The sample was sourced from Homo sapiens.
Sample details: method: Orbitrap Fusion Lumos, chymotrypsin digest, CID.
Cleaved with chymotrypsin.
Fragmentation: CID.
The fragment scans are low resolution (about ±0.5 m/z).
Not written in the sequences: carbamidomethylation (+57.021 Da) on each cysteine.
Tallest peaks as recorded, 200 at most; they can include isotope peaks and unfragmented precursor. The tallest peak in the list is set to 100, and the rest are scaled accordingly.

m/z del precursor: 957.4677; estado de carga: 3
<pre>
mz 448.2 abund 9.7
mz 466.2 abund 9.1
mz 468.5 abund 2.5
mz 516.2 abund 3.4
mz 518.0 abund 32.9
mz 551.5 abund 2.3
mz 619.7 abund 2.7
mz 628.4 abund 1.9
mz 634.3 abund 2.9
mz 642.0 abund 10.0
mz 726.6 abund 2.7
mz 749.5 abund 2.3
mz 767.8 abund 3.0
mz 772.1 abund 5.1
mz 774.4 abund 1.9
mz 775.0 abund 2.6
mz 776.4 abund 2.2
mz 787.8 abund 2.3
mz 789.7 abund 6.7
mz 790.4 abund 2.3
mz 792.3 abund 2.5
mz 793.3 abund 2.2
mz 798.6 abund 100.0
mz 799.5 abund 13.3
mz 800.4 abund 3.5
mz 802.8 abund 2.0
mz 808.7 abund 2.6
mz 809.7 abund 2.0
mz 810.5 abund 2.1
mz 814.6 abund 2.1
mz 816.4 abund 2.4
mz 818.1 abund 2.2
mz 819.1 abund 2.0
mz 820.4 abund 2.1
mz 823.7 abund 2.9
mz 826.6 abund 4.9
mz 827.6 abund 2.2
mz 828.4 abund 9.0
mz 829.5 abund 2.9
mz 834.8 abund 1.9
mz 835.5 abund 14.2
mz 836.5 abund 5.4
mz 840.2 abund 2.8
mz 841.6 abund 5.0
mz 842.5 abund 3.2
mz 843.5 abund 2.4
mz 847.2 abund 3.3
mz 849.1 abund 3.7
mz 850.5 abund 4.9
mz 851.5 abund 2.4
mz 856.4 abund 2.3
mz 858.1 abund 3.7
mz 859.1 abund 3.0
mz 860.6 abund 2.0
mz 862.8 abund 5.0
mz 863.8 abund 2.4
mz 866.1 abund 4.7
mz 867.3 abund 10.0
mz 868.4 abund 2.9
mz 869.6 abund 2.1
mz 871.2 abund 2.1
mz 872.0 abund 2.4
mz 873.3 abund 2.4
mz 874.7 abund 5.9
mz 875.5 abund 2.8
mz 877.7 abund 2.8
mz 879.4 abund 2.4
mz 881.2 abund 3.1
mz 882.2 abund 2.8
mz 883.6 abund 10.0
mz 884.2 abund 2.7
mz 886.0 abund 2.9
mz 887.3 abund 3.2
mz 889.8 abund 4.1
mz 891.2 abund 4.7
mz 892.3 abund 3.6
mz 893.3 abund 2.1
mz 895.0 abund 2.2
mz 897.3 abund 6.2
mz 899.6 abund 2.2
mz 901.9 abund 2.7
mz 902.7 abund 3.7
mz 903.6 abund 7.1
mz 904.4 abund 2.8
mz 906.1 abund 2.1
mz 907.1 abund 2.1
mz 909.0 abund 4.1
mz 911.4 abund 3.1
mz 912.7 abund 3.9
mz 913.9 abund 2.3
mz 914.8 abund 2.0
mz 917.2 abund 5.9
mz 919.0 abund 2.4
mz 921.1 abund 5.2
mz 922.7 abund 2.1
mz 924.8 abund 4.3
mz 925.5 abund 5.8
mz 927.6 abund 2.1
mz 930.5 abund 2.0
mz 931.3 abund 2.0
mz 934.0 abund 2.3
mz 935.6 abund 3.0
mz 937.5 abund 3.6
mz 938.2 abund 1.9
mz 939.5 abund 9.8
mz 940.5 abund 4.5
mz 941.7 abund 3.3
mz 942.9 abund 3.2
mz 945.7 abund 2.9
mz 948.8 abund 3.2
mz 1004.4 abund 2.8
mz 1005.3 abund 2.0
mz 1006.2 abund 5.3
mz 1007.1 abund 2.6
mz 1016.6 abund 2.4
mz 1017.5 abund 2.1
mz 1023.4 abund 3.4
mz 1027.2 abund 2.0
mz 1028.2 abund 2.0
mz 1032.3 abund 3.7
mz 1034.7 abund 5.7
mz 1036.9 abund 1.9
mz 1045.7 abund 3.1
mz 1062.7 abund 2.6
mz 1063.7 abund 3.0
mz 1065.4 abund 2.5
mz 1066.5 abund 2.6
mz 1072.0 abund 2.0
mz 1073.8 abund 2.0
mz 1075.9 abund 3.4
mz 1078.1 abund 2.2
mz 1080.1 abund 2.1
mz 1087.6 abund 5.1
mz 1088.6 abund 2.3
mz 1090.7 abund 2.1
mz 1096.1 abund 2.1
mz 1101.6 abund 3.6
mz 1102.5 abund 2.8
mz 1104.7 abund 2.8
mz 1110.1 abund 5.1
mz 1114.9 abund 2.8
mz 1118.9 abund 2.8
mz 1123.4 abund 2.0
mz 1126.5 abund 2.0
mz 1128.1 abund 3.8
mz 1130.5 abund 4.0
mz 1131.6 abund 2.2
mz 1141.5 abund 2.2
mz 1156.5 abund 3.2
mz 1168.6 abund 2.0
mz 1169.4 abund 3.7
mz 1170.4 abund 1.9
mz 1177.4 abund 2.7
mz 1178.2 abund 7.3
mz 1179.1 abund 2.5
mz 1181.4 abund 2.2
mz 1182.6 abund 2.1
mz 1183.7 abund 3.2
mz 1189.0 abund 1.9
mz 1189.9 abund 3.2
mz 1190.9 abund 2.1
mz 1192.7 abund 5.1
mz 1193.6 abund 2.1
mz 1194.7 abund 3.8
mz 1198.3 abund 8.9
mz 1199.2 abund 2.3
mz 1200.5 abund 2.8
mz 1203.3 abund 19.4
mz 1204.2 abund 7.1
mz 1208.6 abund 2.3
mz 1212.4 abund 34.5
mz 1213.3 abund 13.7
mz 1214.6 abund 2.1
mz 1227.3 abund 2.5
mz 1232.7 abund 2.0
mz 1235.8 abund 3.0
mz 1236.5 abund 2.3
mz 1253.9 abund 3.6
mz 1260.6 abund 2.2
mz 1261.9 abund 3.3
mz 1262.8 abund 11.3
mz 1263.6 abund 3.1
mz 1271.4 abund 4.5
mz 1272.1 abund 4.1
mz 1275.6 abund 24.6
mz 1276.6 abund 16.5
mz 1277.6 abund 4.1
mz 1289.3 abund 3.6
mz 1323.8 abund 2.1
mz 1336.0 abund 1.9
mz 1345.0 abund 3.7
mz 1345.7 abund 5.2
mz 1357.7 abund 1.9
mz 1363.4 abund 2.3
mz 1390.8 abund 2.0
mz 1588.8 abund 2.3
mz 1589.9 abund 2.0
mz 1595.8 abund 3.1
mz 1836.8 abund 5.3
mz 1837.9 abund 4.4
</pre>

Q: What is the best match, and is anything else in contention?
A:
  RHGDRSPIDTFPTDPIKESSWPQGF - 0.99

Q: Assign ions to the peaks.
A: y4 448.2, y5 +W 634.3, y11 1275.6, y14 +PTD 1588.8, y16 +TF 1836.8, b4 466.2, b9++ 518.0, b11++ +TF 642.0, b14 +PTD 1595.8, b14++ 798.6, b21++ 1212.4, b23+++ +PQ 883.6, y21++ or b21-H2O++ 1203.3, y11 isotope 1276.6, y14 isotope 1589.9, y16 isotope 1837.9

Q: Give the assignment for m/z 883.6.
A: The peak at m/z 883.6 comes from b23+++, that is, the first 23 residues (RHGDRSPIDTFPTDPIKESSWPQ), charge 3+.